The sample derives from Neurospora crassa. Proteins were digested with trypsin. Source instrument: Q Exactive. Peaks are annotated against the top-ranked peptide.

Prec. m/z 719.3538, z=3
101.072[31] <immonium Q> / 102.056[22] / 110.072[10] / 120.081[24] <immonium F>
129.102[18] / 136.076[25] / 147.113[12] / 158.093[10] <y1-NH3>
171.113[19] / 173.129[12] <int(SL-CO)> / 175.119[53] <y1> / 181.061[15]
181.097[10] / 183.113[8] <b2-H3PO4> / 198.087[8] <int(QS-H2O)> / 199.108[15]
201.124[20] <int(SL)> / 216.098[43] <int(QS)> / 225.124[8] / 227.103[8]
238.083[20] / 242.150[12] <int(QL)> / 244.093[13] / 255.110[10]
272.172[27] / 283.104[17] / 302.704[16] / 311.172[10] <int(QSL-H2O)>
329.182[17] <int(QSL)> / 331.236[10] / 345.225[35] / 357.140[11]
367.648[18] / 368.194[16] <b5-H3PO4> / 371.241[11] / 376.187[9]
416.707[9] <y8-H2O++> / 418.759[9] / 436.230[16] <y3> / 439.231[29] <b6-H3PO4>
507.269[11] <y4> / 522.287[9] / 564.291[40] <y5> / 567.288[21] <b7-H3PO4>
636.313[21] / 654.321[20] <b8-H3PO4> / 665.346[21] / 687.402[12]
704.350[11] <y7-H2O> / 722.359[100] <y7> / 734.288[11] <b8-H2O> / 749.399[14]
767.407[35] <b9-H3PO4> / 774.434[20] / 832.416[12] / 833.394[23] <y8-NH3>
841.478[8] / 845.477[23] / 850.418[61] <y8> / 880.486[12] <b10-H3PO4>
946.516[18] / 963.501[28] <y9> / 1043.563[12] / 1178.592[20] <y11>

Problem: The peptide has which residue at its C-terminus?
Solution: Arginine [R].

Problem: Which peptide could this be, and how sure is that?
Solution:
1. LS[+79.9663]GGAAQSLLSQLQGTGAFNR: 0.90
2. LSGGAAQS[+79.9663]LLSQLQGTGAFNR: 0.10
The doubt is over which residue is modified.

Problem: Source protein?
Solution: 26S proteasome regulatory subunit RPN2 (rpn-2, Q7S0G3), residues 1077 to 1097.

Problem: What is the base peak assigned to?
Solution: m/z 722.359 is due to y7, that is, the last 7 residues (GTGAFNR), charge 1+.

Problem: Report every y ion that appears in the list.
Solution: y1, y3, y4, y5, y7, y8, y9 and y11.